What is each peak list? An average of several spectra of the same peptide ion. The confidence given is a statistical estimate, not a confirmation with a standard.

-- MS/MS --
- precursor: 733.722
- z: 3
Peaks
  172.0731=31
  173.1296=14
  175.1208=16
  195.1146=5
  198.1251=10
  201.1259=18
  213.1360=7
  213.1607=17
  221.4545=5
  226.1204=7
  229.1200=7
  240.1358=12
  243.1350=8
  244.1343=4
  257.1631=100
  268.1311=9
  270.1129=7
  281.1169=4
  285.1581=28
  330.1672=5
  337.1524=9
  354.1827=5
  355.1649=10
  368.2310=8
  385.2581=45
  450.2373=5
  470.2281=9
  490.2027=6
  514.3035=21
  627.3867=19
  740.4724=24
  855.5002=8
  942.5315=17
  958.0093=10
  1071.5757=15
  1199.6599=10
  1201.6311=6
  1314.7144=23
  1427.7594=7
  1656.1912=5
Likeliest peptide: [Carbamidomethyl]-NLSLESAIDKESDLLEPLR
Confidence in the match: confident
PTMs: carbamidomethylation on the N-terminus | Chemical formula: C94H159N25O35
Peaks accounted for: 172.0731 = b1, 173.1296 = LS-CO internal, 175.1208 = y1, 201.1259 = LS internal, 229.1200 = ID internal, 243.1350 = LE internal, 244.1343 = DK internal, 257.1631 = a2, 268.1311 = b2-NH3, 285.1581 = b2, 330.1672 = SLE internal, 354.1827 = b3-H2O, 355.1649 = b3-NH3, 368.2310 = y3-NH3, 385.2581 = y3, 514.3035 = y4, 627.3867 = y5, 740.4724 = y6, 855.5002 = y7, 942.5315 = y8, 958.0093 = y17++, 1071.5757 = y9

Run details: Origin (species): Escherichia coli. Precursor fragmentation: HCD.